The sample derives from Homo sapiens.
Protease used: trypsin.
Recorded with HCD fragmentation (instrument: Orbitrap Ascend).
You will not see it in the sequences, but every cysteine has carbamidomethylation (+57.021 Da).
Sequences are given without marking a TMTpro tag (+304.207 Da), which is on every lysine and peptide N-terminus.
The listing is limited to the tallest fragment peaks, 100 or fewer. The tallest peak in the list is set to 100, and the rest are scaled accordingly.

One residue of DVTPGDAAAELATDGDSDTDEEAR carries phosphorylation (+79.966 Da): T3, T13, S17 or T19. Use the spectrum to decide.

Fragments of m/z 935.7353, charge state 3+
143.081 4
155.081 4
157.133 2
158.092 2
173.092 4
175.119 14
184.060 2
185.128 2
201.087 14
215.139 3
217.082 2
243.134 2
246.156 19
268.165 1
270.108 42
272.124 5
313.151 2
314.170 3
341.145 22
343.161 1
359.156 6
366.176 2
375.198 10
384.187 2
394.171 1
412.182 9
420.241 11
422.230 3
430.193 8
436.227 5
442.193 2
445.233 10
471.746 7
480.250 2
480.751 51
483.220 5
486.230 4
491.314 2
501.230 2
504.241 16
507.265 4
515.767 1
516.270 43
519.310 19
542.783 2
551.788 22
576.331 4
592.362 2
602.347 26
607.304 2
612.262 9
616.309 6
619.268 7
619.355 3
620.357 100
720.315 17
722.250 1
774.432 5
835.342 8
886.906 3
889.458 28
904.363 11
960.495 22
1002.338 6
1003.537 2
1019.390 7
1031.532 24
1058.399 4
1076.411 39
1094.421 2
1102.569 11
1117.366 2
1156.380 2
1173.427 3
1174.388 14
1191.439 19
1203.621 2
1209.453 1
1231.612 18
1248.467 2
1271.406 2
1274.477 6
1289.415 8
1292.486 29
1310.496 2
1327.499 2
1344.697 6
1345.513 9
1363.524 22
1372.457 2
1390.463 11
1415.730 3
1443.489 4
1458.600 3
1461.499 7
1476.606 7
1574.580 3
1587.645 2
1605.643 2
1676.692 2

The peptide is DVTPGDAAAELATDGDS[Phospho]DTDEEAR; the site is S17. Fits S17, not T19: y6 at 720.315 and y7 at 835.342. Ion(s) y8 at 1002.338, y10 at 1174.388 and y11 at 1289.415: match for S17, no match for T13. The site that agrees with b3 at 620.357, b6 at 889.458 and b8 at 1031.532 is S17 and not T3.

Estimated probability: 99%
Fragment annotation: [(620.357, "b3"), (270.108, "internal PGD"), (1076.411, "y10-H3PO4"), (1292.486, "y12-H3PO4"), (889.458, "b6"), (602.347, "b3-H2O"), (1031.532, "b8"), (960.495, "b7"), (341.145, "internal PGDA"), (1363.524, "y13-H3PO4"), (246.156, "y2"), (1191.439, "y11-H3PO4"), (519.310, "b2"), (1231.612, "b10"), (720.315, "y6"), (504.241, "y4"), (1174.388, "y10"), (201.087, "internal AE"), (175.119, "y1"), (904.363, "y8-H3PO4"), (1102.569, "b9"), (420.241, "b1"), (1390.463, "y12"), (375.198, "y3"), (412.182, "internal PGDAA"), (1289.415, "y11"), (835.342, "y7"), (1476.606, "y14-H3PO4"), (1019.390, "y9-H3PO4"), (619.268, "y5"), (1461.499, "y13"), (1344.697, "b11"), (1002.338, "y8"), (483.220, "internal PGDAAA"), (774.432, "b5"), (272.124, "internal AAE"), (1443.489, "y13-H2O"), (173.092, "internal AT"), (486.230, "y4-H2O"), (155.081, "internal PG"), (143.081, "internal AA"), (314.170, "internal AEL"), (215.139, "internal EL-CO"), (1415.730, "b12"), (1574.580, "y14"), (1372.457, "y12-H2O"), (1605.643, "y15-H3PO4"), (158.092, "y1-NH3"), (592.362, "a3"), (185.128, "internal LA"), (243.134, "internal EL"), (1156.380, "y10-H2O"), (1271.406, "y11-H2O"), (1676.692, "y16-H3PO4"), (217.082, "internal TD"), (1003.537, "a8"), (1117.366, "y9"), (157.133, "internal LA-CO"), (491.314, "a2"), (1203.621, "a10"), (343.161, "internal AAAE"), (722.250, "y13-H2O^2")]